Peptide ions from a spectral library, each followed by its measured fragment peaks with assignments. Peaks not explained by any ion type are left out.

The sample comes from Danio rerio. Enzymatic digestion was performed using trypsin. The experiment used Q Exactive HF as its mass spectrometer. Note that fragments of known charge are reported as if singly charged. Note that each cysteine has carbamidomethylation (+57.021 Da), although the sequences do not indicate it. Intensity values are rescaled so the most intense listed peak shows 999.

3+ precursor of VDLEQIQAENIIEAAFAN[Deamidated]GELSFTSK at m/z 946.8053
234.145 106 y2
335.193 133 y3
457.229 120 b4
482.260 202 y4
569.297 375 y5
585.289 207 b5
698.370 392 b6
826.429 130 b7
868.447 338 y8
897.467 108 b8
983.474 680 y9
1026.511 122 b9
1054.511 806 y10
1140.552 421 b10
1201.571 902 y11
1253.645 999 b11
1272.610 325 y12
1343.640 224 y13
1472.680 119 y14
Conf.: firm, 98%

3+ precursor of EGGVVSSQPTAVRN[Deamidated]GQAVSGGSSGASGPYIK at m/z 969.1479
214.119 16 int. GGV
244.093 90 b3
313.188 18 int. GGVV
315.167 112 a4
325.152 118 b4-H2O
343.162 176 b4
414.238 43 a5
424.219 82 b5-H2O
442.230 61 b5
511.254 57 b6-H2O
520.311 44 y4
577.333 35 y5
640.343 60 int. PTAVRN[Deamidated]
664.372 31 y6
726.341 25 b8-H2O
744.353 26 b8
792.422 30 y8
879.453 29 y9
897.445 59 y19^2+
966.486 18 y10
982.490 17 y21^2+
1023.512 39 y11
1080.535 52 y12
1167.566 275 y13
1266.628 63 y14
1273.629 21 y27-NH3^2+
1522.754 130 y17
1637.776 19 y18
1892.938 62 y20
2144.068 57 y23-H2O
2162.083 999 y23
2273.109 71 y24-NH3
2290.142 107 y24
2377.176 306 y25
2446.196 48 y26-H2O
2464.210 779 y26
2563.281 290 y27
Conf.: good, 90%